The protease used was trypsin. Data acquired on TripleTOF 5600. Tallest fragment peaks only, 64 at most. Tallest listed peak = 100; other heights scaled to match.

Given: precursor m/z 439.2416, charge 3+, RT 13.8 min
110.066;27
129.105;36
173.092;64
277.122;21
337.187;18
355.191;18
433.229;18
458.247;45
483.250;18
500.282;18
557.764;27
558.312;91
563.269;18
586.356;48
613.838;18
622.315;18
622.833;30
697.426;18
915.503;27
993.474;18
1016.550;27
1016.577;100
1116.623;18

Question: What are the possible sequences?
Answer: AEVTGSGKKPWR - confident

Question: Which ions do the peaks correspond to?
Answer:
  458.247 y3+ +PWR
  915.503 y8+
  1016.577 y9+ +T
  558.312 y10++ +V
  622.833 y11++ +E
  613.838 y11-H2O++
  173.092 a2+
  433.229 precursor-H2O+++

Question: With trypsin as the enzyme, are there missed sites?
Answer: missed=1; after K8.